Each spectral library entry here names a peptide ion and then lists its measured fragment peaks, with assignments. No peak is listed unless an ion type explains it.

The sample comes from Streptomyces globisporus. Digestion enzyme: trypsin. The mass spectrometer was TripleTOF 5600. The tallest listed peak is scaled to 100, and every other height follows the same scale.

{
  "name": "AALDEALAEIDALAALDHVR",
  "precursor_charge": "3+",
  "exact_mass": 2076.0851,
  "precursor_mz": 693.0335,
  "mz_values": [86.098, 110.073, 143.081, 316.115, 371.193, 411.240, 526.270, 639.350, 697.382, 710.404, 753.914, 781.423, 789.429, 894.515, 965.556, 1080.576, 1193.675, 1560.807, 1706.896],
  "intensity_values": [100, 15, 14, 25, 8, 14, 12, 9, 16, 19, 11, 43, 22, 16, 16, 17, 8, 11, 12],
  "ion": ["immonium L/I", "immonium H", "b2", "int. DEA", "b4", "y3", "y4", "y5", "y13(2+)", "y6", "y14(2+)", "y7", "y15(2+)", "y8", "y9", "y10", "y11", "y15-NH3", "y16"]
}
Reliability: 99%

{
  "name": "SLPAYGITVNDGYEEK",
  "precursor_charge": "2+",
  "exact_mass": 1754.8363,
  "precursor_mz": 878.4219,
  "mz_values": [70.067, 136.076, 173.130, 201.127, 276.156, 332.163, 351.199, 387.181, 389.182, 502.267, 625.286, 740.308, 778.366, 854.345, 953.424, 1054.457, 1224.575, 1387.637, 1458.684],
  "intensity_values": [41, 30, 49, 15, 18, 26, 14, 22, 22, 16, 57, 15, 100, 30, 29, 92, 37, 48, 29],
  "ion": ["immonium P", "immonium Y", "a2", "b2", "y2", "int. PAY", "b4-H2O", "y3-H2O", "int. PAYG", "int. PAYGI", "y5", "y6", "y14(2+)", "y7", "y8", "y9", "y11", "y12", "y13"]
}
Reliability: 99%

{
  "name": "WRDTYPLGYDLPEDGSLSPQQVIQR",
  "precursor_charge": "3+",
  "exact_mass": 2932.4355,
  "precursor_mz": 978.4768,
  "mz_values": [86.099, 136.077, 159.093, 175.118, 303.176, 342.131, 354.175, 416.255, 722.327, 777.396, 868.493, 932.473, 955.528, 1068.617, 1155.655, 1212.667, 1267.560, 1380.673, 1456.758],
  "intensity_values": [47, 32, 14, 23, 16, 14, 17, 18, 33, 21, 95, 16, 58, 14, 15, 33, 100, 41, 13],
  "ion": ["immonium L/I", "immonium Y", "immonium W", "y1", "y2", "int. PED", "int. PQQ", "y3", "b5", "y14(2+)", "y7", "b7", "y8", "y9", "y10", "y11", "b10", "b11", "y13"]
}
Reliability: 99%